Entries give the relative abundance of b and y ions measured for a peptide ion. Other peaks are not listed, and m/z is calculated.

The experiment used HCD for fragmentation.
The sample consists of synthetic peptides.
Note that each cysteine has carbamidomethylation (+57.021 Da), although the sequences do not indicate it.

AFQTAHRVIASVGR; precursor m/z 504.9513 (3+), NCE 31
(1182.638, 1) b11
(911.485, 1) b8
(721.405, 8) y13^2+
(701.430, 4) y7
(647.871, 100) y12^2+
(602.362, 6) y6
(591.823, 31) b11^2+
(583.841, 83) y11^2+
(548.307, 1) b10^2+
(533.317, 27) y10^2+
(512.788, 3) b9^2+
(497.799, 18) y9^2+
(489.278, 15) y5
(456.246, 5) b8^2+
(448.219, 2) b4
(429.269, 8) y8^2+
(418.241, 5) y4
(406.712, 6) b7^2+
(347.171, 3) b3
(331.209, 1) y3
(232.140, 1) y2
(219.113, 13) b2
(175.119, 4) y1
(166.108, 1) y3^2+

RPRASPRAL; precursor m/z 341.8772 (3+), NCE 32
(770.463, 2) y7
(665.384, 5) b6
(614.362, 32) y6
(543.325, 27) y5
(456.293, 73) y4
(434.262, 100) y8^2+
(411.246, 3) b7^2+
(385.735, 4) y7^2+
(359.240, 6) y3
(333.196, 19) b6^2+
(284.669, 32) b5^2+
(272.166, 2) y5^2+
(254.161, 33) b2
(228.650, 8) y4^2+
(205.635, 21) b3^2+
(203.139, 7) y2
(132.102, 19) y1

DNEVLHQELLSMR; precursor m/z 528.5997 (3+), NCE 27
(1078.516, 3) b9
(1013.520, 6) y8
(965.432, 6) b8
(876.461, 31) y7
(836.390, 1) b7
(748.402, 17) y6
(734.882, 3) y12^2+
(708.331, 2) b6
(705.340, 4) b12^2+
(677.861, 69) y11^2+
(619.360, 22) y5
(613.340, 57) y10^2+
(563.805, 100) y9^2+
(539.762, 2) b9^2+
(507.263, 82) y8^2+
(506.276, 60) y4
(483.220, 3) b8^2+
(458.188, 5) b4
(438.734, 1) y7^2+
(418.698, 1) b7^2+
(393.191, 53) y3
(359.120, 22) b3
(310.183, 1) y5^2+
(306.159, 7) y2
(253.641, 3) y4^2+
(230.077, 37) b2
(197.099, 1) y3^2+
(175.119, 9) y1